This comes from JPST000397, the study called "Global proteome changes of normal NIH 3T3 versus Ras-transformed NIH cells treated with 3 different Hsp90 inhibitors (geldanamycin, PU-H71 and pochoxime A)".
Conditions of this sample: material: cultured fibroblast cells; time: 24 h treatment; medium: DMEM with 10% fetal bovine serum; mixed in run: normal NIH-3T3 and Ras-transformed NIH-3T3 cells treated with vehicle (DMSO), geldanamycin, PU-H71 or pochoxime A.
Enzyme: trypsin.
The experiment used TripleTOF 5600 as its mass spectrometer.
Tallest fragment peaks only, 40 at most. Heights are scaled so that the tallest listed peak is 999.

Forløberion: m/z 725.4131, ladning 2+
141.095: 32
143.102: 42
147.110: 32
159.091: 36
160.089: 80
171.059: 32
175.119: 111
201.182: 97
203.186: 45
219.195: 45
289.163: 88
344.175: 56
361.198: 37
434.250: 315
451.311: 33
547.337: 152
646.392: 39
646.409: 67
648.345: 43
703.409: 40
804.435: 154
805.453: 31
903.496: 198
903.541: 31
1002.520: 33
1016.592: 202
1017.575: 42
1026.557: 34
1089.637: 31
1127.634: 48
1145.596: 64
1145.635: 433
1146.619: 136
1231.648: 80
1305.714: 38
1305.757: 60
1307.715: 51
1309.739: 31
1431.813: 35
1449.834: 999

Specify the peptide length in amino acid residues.
Residues: 10.

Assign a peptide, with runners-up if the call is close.
[iTRAQ8plex]-EIVGVSTVWR (0.90)

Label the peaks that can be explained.
- precursor, 1449.834
- b1, 434.250
- y9, 1016.592
- y8, 903.496
- y7, 804.435
- b2, 547.337
- y1, 175.119
- b3, 646.409
- y2-NH3, 344.175
- y5, 648.345
- y2, 361.198
- imm W, 159.091
- b8, 1089.637

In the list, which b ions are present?
b1, b2, b3 and b8.

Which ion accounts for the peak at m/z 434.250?
The peak at m/z 434.250 is b1: the first residue (E), charge 1+.

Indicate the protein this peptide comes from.
Acyl-coenzyme A thioesterase 9, mitochondrial (Acot9, Q9R0X4), residues 45 to 54.